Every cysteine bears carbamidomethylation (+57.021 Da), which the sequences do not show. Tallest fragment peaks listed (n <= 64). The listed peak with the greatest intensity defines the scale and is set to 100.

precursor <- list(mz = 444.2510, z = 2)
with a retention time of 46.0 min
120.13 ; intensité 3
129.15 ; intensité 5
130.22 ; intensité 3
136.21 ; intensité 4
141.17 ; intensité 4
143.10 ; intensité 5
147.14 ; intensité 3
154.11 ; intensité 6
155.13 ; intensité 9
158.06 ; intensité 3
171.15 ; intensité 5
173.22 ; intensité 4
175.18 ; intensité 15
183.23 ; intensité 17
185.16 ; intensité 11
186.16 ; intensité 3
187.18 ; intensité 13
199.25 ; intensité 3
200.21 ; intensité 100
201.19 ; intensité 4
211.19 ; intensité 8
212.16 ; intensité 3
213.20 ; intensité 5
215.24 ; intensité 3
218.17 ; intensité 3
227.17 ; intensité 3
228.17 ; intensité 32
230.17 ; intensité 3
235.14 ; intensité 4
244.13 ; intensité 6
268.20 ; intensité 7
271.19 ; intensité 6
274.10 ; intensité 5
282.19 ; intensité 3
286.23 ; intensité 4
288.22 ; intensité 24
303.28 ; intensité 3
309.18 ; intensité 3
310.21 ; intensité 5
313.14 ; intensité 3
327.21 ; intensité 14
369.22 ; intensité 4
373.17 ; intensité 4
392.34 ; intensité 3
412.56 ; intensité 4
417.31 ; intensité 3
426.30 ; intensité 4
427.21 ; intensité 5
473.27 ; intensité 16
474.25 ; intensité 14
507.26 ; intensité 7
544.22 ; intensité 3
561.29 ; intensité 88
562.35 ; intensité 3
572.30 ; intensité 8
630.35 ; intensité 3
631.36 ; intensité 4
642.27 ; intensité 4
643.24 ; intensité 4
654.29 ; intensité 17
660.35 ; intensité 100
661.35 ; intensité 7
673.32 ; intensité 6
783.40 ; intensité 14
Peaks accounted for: 175.18 [y1 +R], 288.22 [y2 +I], 417.31 [y3 +E], 474.25 [y4 +G], 561.29 [y5 +S], 660.35 [y6 +V], 228.17 [b2 +NL], 327.21 [b3 +V], 158.06 [y1-NH3], 271.19 [y2-NH3], 211.19 [b2-NH3], 309.18 [b3-H2O], 310.21 [b3-NH3], 200.21 [a2], 572.30 [a6], 562.35 [y5 isotope], 661.35 [y6 isotope]
Assignment: NLVSGEIR (prob. 99%)
Modifications: none
Theoretical neutral mass: 886.4872 Da
Matched intensity: 63%
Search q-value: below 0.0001
Species: Salmonella phage
Precursor neutral mass: 886.487 Da
Residues whose order the peaks leave open: N1-L2

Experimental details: Source organism: Salmonella phage SPN3US. The sample: material: cells; medium: M9CA medium with glucose. The proteins underwent trypsin digestion. The instrument in this experiment was Orbitrap Fusion Lumos. MS2 resolution: low (0.5 m/z tolerance).